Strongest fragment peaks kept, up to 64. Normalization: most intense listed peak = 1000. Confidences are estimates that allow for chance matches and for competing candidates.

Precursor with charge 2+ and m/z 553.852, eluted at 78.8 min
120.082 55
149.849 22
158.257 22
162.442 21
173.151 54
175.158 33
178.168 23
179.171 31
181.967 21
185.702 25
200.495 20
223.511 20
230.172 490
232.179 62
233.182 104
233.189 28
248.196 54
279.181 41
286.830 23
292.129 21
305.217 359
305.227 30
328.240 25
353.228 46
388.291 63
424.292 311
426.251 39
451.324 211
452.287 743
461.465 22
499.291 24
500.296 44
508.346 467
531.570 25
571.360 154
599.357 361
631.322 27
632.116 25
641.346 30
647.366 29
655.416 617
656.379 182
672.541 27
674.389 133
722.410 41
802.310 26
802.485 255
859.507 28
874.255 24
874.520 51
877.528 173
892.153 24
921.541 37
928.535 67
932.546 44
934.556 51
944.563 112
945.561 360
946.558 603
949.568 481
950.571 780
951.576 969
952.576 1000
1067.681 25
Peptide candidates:
- (+42.01)-LLRSSGK(+304.21): 0.50
- (+42.01)-LIRSSGK(+304.21): 0.50
Mass alone cannot separate the I and L versions.
Observed mass: 1105.689 Da
Peak identities, taking the likeliest candidate: y1 (451.324), y2 (508.346), b5 (599.357), b6 (656.379), a5 (571.360), cleaved tag (305.217)

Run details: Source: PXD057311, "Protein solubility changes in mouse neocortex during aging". The sample material stems from Mus musculus. Recorded for this sample: run type: fraction series; material: neocortex; fraction: basic pH fraction 42. Proteolysis: trypsin. Instrument: Orbitrap Exploris 480; fragmentation: HCD.